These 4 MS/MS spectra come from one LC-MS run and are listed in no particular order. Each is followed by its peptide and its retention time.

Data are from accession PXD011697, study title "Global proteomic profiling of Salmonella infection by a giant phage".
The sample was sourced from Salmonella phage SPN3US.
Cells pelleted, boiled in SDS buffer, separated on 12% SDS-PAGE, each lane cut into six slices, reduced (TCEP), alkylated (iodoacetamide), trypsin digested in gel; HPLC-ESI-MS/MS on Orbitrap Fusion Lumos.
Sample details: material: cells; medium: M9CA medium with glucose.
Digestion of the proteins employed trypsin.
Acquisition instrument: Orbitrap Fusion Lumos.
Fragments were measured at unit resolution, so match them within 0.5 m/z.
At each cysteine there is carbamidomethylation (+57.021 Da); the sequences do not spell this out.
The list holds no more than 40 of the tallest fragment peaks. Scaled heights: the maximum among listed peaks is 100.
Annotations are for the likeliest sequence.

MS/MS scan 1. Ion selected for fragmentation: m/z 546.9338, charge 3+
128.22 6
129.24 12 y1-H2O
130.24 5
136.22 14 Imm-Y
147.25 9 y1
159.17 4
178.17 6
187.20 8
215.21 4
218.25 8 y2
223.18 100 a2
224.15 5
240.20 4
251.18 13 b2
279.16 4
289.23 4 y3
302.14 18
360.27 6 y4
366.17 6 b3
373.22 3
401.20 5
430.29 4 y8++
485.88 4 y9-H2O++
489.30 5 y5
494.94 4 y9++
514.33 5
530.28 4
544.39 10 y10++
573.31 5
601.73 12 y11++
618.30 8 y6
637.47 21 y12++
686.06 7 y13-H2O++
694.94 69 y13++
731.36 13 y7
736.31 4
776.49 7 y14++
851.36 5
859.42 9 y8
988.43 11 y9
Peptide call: SYDADVEKLEEAAAK
Confidence in the match: near certain
RT (min): 59.6

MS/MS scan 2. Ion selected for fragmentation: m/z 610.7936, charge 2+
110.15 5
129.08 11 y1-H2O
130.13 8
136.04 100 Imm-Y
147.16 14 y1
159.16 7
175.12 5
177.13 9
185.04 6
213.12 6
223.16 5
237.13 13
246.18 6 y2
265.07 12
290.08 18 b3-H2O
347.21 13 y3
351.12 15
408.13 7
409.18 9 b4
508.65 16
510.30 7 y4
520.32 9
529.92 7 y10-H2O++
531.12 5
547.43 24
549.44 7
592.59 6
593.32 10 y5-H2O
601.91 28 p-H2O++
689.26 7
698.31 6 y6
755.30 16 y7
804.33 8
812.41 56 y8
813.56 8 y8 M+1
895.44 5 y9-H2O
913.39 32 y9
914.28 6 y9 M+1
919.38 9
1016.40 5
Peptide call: GSYTGGSTYTVK
Confidence in the match: near certain
RT (min): 37.1

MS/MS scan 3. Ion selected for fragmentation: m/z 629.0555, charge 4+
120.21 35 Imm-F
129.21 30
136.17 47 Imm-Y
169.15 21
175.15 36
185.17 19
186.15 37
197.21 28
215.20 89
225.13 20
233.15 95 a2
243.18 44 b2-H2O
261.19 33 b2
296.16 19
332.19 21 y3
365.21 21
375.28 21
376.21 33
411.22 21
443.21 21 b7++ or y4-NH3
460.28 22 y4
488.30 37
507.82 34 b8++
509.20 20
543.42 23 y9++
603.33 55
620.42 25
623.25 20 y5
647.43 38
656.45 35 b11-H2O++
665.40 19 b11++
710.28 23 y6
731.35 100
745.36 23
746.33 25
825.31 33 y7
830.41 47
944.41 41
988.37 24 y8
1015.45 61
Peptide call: FIM(ox)DKHPEITTVPYDSYQNAK
Confidence in the match: near certain
RT (min): 54.9

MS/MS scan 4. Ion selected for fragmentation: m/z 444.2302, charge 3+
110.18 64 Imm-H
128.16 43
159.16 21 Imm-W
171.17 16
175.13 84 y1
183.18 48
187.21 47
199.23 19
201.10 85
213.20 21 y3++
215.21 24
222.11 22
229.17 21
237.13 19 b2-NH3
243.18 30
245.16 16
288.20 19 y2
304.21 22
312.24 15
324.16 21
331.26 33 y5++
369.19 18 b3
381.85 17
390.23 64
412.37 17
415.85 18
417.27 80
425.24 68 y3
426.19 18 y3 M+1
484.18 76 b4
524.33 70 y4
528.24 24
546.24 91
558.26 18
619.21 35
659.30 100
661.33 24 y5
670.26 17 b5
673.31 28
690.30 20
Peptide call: RPDDWHVHLR
Confidence in the match: near certain
RT (min): 41.7